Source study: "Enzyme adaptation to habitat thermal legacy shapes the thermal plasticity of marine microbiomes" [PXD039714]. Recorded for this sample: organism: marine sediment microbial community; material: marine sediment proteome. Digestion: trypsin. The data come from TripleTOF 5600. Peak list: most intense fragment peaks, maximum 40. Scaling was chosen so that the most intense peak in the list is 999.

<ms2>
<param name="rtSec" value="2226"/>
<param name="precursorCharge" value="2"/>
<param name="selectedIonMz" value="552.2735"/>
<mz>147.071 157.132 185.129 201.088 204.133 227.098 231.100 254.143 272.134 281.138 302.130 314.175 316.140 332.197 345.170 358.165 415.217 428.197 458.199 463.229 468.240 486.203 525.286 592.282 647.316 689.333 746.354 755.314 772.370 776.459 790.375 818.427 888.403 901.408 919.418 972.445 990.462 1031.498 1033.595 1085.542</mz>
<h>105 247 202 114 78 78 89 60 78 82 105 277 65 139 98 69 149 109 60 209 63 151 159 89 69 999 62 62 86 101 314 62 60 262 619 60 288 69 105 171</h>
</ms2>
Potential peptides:
1. LAETPEMQGK: 99%
PTMs: none; Molecular formula: C46H78N12O17S; Precursor mass error: -0.4 ppm; Bonds covered: 8 of 9; Order not shown by the fragments: G9-K10
Fragment matches: 157.13 = a2 | 185.13 = b2 | 201.09 = internal-AE | 204.13 = y2 | 231.10 = internal-ET | 314.18 = b3 | 332.20 = y3 | 345.17 = y6++ | 415.22 = b4 | 463.23 = y4 | 486.20 = internal-PEMQ | 592.28 = y5 | 689.33 = y6 | 772.37 = y7-H2O | 790.38 = y7 | 901.41 = y8-H2O | 919.42 = y8 | 972.45 = y9-H2O | 990.46 = y9